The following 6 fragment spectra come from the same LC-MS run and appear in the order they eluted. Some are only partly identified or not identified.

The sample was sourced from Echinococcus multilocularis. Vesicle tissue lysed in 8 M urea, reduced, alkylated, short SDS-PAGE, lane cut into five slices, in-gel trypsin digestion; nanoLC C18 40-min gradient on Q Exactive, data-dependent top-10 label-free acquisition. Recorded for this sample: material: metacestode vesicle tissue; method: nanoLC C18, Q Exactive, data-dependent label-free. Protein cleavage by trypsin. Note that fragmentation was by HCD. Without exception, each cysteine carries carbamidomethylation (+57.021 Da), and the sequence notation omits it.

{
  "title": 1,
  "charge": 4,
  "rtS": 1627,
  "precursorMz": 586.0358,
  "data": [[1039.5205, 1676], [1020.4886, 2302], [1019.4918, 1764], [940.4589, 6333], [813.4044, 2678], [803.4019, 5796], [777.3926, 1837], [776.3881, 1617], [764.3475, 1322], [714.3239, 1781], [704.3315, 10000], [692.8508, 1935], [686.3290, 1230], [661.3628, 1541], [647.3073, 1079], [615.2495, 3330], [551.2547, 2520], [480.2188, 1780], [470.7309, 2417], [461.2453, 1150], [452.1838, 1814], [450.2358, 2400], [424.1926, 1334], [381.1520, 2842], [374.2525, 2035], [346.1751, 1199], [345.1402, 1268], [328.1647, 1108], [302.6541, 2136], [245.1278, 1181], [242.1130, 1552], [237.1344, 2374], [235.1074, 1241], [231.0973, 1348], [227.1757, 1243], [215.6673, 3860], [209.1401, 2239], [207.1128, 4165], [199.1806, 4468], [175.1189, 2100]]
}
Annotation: y1 (175.1189); y4 (461.2453); y6 (647.3073); y7 (704.3315); y8 (803.4019); y9 (940.4589); y9^2 (470.7309); y10 (1039.5205); y13^2 (692.8508); y16^2 (813.4044); b2 (235.1074); b5 (615.2495); b6 (714.3239); y7-H2O (686.3290); a2 (207.1128); internal HV-CO (209.1401); internal HV (237.1344); internal PGS (242.1130); internal PF (245.1278); internal PFT-H2O (328.1647); internal GEAS (345.1402); internal PFT (346.1751); internal DQH (381.1520); internal DQHV (480.2188)
Sequence: YADQHVPGSPFTVHVGGEASQR via the M+2 peak
ID confidence: 99%
Calculated mass: 2338.1091 Da
Cleavages seen: 11 of 21
Protein's organism: Echinococcus multilocularis

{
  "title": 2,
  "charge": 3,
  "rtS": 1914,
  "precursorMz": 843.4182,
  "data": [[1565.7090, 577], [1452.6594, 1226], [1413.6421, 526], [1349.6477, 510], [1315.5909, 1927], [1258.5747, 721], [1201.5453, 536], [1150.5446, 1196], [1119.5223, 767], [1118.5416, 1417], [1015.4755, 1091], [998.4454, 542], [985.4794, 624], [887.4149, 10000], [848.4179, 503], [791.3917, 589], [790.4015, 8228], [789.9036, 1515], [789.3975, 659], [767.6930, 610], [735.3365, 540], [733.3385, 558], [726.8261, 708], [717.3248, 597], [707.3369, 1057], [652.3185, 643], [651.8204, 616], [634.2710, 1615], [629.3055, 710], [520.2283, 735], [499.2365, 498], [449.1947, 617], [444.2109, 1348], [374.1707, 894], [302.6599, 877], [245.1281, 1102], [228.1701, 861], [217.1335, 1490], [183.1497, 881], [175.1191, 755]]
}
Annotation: y1 (175.1191); y4 (449.1947); y5 (520.2283); y6 (634.2710); y7 (733.3385); y9 (887.4149); y9^2 (444.2109); y10 (1015.4755); y11 (1201.5453); y12 (1258.5747); y13 (1315.5909); y14 (1452.6594); y14^2 (726.8261); y21^2 (1150.5446); b2 (228.1701); y10-NH3 (998.4454); y21-CH4SO^2 (1118.5416); internal PF-CO (217.1335); internal PF (245.1281); internal PFE (374.1707); internal PFEM[+15.9949]TI (735.3365)
Sequence: KVPFEM[+15.9949]TIIHGGWQPGVNAGGCR via the M+1 peak
ID confidence: 99%
Calculated mass: 2526.2260 Da
Cleavages seen: 12 of 22
Protein's organism: Echinococcus multilocularis

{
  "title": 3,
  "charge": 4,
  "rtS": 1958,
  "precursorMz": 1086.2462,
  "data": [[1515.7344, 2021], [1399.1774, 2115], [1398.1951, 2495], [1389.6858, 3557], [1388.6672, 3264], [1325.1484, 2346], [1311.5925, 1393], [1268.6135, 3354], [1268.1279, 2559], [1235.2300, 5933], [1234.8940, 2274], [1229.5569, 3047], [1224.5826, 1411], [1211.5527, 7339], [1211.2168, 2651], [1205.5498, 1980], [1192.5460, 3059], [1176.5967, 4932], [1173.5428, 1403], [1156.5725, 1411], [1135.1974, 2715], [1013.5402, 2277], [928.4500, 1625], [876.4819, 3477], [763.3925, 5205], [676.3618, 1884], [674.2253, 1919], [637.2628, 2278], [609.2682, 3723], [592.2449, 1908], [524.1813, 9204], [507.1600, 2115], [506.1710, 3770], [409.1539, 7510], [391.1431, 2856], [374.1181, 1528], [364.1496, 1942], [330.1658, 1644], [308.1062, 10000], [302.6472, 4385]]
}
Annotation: y6 (676.3618); y7 (763.3925); y8 (876.4819); y9 (1013.5402); y10 (1176.5967); y12 (1388.6672); y16^2 (928.4500); y22^2 (1268.1279); y24^2 (1398.1951); y32^3 (1211.2168); y33^3 (1234.8940); b2 (308.1062); b3 (409.1539); b4 (524.1813); b5 (637.2628); y6-NH3^2 (330.1658); y24-NH3^2 (1389.6858); b3-H2O (391.1431); b4-H2O (506.1710); a5 (609.2682); internal FTD (364.1496); internal DEE (374.1181); y32^3 iso1 (1211.5527); y33^3 iso1 (1235.2300)
Sequence: CFTDLAGGDEEDAYFLSHRPTTPQQNPDYHLSAQSDKK via the M+3 peak
ID confidence: 70%
Other candidates: CFTDLAGGDEEDAYFLSHRPTTPQQN[+0.9840]PDYHLSAQSDKK via the M+2 peak [10%]

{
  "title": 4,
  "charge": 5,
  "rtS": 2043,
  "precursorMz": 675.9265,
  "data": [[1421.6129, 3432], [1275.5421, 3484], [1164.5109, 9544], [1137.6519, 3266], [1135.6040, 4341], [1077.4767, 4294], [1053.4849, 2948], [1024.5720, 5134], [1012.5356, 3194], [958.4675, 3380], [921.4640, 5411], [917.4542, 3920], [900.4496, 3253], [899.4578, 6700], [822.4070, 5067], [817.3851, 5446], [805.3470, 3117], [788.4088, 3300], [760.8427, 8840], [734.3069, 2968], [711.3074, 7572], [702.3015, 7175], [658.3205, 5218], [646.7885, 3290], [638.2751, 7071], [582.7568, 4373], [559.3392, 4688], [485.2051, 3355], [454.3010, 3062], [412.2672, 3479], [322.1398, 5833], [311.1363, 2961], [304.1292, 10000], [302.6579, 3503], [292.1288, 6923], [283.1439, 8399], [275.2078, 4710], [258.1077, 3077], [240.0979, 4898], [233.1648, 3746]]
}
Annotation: y2 (275.2078); y3 (412.2672); y4 (559.3392); y6 (788.4088); y7 (917.4542); y8 (1077.4767); y9 (1164.5109); y9^2 (582.7568); y10^2 (646.7885); y11 (1421.6129); y11^2 (711.3074); y12^2 (760.8427); y13^2 (817.3851); b3 (322.1398); b4 (485.2051); y10-NH3 (1275.5421); y10-NH3^2 (638.2751); y11-H2O^2 (702.3015); b3-H2O (304.1292); internal EQ-H2O (240.0979); internal EQ (258.1077); internal YQ (292.1288)
Sequence: SSFYQAGTSSWRPSVVLVEQSCENDFHKK via the M+2 peak
ID confidence: 90%
Calculated mass: 3372.5833 Da
Cleavages seen: 13 of 28
Protein's organism: Echinococcus multilocularis

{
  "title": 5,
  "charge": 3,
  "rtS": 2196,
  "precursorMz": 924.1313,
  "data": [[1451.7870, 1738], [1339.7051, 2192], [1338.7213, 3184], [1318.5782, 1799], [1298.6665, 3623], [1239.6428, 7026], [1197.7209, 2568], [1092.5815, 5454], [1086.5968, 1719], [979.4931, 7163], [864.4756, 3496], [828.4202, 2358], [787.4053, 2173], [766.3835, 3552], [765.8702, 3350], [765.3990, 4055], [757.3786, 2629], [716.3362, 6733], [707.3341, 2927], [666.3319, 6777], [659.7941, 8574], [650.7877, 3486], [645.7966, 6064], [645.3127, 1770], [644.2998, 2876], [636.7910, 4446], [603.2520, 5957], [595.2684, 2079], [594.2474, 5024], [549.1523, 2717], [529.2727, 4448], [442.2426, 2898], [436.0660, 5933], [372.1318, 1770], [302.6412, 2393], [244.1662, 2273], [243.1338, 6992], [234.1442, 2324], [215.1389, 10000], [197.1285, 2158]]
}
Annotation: y2 (234.1442); y4 (442.2426); y5 (529.2727); y6 (666.3319); y7 (765.3990); y8 (864.4756); y9 (979.4931); y10 (1092.5815); y11 (1239.6428); y12 (1338.7213); y13 (1451.7870); b2 (243.1338); b10^2 (603.2520); b11 (1318.5782); b11^2 (659.7941); b12^2 (716.3362); b13^2 (765.8702); b10-H2O^2 (594.2474); b11-H2O^2 (650.7877); b12-H2O^2 (707.3341); a2 (215.1389)
Sequence: ELVDECHHQGIIVFLDVVHSHASK via the M+1 peak
ID confidence: 99%
Calculated mass: 2768.3704 Da
Cleavages seen: 13 of 23
Protein's organism: Echinococcus multilocularis

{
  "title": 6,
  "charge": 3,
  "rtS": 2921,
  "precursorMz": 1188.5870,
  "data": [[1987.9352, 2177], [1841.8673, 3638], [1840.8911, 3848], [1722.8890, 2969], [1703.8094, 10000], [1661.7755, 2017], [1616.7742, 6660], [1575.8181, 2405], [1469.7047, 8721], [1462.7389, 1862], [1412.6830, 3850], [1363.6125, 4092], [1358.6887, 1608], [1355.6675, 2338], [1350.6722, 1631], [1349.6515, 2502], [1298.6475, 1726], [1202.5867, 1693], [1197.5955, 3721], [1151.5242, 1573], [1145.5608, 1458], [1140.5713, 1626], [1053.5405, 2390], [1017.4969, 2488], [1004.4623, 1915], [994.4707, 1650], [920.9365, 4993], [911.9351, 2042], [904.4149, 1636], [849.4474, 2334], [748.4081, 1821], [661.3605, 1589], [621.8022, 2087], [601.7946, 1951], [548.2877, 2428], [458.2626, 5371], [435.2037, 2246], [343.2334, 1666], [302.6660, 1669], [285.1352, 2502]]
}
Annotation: y3 (435.2037); y4 (548.2877); y6 (748.4081); y7 (849.4474); y9 (1053.5405); y10 (1140.5713); y11 (1197.5955); y12 (1298.6475); y13 (1355.6675); y14 (1412.6830); y15 (1469.7047); y16 (1616.7742); y17 (1703.8094); y18^2 (920.9365); y19 (1987.9352); y19^2 (994.4707); y26^2 (1358.6887); b3 (343.2334); b4 (458.2626); b8 (904.4149); b9 (1017.4969); b10 (1145.5608); b11 (1202.5867); b11^2 (601.7946); b12 (1349.6515); b13 (1462.7389); b14 (1575.8181); b15 (1722.8890); y18-H2O^2 (911.9351); internal FH (285.1352)
Sequence: KLTDQCTGLQGFLLFHSFGGGTGSGFTSLLMER via the M+1 peak
ID confidence: 99%
Calculated mass: 3561.7385 Da
Cleavages seen: 24 of 32
Protein's organism: Echinococcus multilocularis